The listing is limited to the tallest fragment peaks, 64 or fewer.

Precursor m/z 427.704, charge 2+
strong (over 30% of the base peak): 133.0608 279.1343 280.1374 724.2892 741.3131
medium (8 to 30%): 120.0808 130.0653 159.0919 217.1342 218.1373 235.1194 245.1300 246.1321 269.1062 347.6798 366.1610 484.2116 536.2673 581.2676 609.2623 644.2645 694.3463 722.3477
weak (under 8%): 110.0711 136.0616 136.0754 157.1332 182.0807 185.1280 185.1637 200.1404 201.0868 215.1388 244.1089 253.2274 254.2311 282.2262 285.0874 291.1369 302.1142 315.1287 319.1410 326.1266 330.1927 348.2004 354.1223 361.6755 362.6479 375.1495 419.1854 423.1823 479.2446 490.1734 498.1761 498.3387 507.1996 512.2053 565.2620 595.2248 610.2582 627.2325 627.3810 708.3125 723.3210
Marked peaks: y1 +N 133.0608, y2 +W 319.1410, y4 +MG 507.1996, y5 +H 644.2645, y6 +P 741.3131, b3 +IPH 348.2004, b4 +M 479.2446, b5 +G 536.2673, b6 +W 722.3477, b6^2+ 361.6755, y2-17 302.1142, y4-17 490.1734, y5-17 627.2325, y6-17 724.2892, y6-17^2+ 362.6479, b3-18 330.1927, a6 694.3463, prec-17^2+ 419.1854, internal-HMG 326.1266, internal-PHM 366.1610, internal-MGW 375.1495, internal-PHMG 423.1823, internal-HMGW 512.2053, internal-PHMGW 609.2623, Imm-H 110.0711, Imm-W 159.0919
Rank 1: IPHMGWN
Estimated confidence: almost certain, 99%
Molecular formula: C39H55N11O9S; Monoisotopic mass: 853.3905 Da; Intensity explained: 42%; Neutral mass: 853.393 Da; Order not shown by the fragments: none

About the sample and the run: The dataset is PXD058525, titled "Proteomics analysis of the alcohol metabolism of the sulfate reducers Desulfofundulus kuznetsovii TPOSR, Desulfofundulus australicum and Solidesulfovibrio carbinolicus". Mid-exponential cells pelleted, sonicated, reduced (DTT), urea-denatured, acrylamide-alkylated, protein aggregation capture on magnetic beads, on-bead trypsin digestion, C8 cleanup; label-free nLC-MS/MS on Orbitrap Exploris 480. Experimental condition: organism: Desulfofundulus kuznetsovii; strain: TPOSR; material: cells; genotype: wild type; treatment: electron donor: lactate (control); dose: 20 mM; time: mid-exponential phase; setting: 55 °C. Peptides were generated by digestion with trypsin. Acquisition details: instrument Orbitrap Exploris 480, fragmentation HCD.